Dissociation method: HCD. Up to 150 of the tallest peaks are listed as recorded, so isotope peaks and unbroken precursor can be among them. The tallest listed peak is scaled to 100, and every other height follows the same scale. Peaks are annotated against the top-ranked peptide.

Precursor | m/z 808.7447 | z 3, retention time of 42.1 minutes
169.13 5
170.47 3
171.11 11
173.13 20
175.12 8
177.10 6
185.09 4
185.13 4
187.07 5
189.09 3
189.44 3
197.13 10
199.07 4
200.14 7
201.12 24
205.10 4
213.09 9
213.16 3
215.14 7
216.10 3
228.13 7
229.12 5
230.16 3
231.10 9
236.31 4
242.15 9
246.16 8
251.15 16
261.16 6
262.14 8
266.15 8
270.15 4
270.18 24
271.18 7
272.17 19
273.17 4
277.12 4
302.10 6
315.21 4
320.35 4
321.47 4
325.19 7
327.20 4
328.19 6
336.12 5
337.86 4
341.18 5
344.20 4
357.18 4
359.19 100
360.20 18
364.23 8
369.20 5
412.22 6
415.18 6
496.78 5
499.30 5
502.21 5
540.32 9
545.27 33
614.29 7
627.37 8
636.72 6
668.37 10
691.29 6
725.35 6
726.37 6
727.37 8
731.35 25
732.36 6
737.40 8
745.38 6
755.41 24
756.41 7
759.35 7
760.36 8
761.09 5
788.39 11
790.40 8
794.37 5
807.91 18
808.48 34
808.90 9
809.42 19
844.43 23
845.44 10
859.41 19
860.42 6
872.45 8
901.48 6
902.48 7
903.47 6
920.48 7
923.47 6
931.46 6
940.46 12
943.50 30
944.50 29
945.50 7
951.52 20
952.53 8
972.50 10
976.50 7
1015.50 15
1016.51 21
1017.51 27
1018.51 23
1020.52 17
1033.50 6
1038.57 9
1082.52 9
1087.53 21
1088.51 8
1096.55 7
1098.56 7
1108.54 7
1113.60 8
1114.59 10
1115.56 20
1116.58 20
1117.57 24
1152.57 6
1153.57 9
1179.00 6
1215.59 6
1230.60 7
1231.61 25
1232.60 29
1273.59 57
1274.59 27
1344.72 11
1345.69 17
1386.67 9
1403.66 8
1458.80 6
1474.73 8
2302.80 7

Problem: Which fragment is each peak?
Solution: 262.14 (y2) | 302.10 (internal GED) | 325.19 (internal PVQ) | 341.18 (y3-H2O) | 344.20 (b3) | 357.18 (y5-H2O++) | 359.19 (y3) | 360.20 (y3 M+1) | 369.20 (b7-H2O++) | 412.22 (internal NTPV) | 415.18 (internal LGED) | 540.32 (b5) | 545.27 (y4) | 668.37 (b6) | 731.35 (y5) | 737.40 (b7-H2O) | 755.41 (b7) | 756.41 (b7 M+1) | 859.41 (y6) | 860.42 (y6 M+1) | 951.52 (b9) | 952.53 (b9 M+1) | 972.50 (y7) | 1038.57 (b10) | 1087.53 (y8) | 1273.59 (y10) | 1274.59 (y10 M+1) | 1386.67 (y11)

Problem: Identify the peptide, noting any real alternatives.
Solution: KNTPVQSPVSLGEDLQWWPDK
ID confidence: confident, 99%
Close rivals: -

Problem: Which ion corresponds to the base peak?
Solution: The ion y3 gives the peak at m/z 359.19; it corresponds to the last 3 residues (PDK), charge 1+.